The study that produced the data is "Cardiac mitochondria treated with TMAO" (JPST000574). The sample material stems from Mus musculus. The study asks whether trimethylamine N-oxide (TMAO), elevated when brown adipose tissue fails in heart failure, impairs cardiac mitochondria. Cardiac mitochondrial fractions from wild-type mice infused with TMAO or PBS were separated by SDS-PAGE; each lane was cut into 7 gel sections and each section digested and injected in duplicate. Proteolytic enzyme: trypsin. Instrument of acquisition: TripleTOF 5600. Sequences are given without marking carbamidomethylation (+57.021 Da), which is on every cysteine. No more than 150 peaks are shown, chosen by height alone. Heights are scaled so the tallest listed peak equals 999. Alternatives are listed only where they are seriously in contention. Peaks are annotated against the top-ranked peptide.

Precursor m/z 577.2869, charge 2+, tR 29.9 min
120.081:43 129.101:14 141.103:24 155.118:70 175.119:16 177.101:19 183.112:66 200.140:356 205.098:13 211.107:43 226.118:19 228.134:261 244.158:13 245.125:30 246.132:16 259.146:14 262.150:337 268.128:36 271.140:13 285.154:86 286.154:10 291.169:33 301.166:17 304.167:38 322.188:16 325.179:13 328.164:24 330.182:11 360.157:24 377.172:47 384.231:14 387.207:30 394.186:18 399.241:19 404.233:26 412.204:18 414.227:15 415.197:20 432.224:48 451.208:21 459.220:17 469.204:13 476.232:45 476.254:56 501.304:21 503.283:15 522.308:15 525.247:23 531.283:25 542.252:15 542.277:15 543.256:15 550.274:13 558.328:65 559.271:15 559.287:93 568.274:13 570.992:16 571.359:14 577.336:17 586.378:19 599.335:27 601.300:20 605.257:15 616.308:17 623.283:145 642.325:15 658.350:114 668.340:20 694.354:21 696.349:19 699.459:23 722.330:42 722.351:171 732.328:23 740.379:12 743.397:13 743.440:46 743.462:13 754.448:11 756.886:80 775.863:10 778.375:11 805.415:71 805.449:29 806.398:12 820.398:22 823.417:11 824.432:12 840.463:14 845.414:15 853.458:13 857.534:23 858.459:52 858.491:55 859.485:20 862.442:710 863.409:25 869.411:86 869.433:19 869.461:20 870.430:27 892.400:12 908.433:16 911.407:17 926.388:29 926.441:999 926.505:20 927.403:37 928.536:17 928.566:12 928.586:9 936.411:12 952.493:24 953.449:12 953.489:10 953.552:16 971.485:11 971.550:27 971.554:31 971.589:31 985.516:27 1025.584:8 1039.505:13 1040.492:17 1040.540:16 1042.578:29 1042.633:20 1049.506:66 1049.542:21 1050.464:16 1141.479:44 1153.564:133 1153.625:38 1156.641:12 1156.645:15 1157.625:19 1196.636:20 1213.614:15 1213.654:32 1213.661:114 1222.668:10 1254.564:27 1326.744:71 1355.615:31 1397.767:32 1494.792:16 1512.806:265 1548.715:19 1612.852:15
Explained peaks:
175.119 → y1+
262.150 → y2+
377.172 → y3+
476.254 → y4+
623.283 → y5+
722.351 → y6+
869.411 → y7+
926.441 → y8+
1039.505 → y9+
228.134 → b2+
285.154 → b3+
432.224 → b4+
531.283 → b5+
245.125 → y2-NH3+
360.157 → y3-NH3+
459.220 → y4-NH3+
559.287 → y5-CH4SO+
658.350 → y6-CH4SO+
805.415 → y7-CH4SO+
862.442 → y8-CH4SO+
908.433 → y8-H2O+
211.107 → b2-NH3+
268.128 → b3-NH3+
415.197 → b4-NH3+
200.140 → a2+
404.233 → a4+
568.274 → precursor-H2O++
1153.564 → precursor+
177.101 → int. GF-CO
205.098 → int. GF
304.167 → int. GFV
451.208 → int. GFVM(ox)
120.081 → imm. F
286.154 → b3+ iso1
Proposed sequence: NIGFVM(ox)VDSR
Confidence: 99%
Elemental formula: C49H80N14O16S
Monoisotopic mass: 1152.5597 Da
Matched intensity: 58%
Neutral mass: 1152.559 Da
Stretches of unproven order: none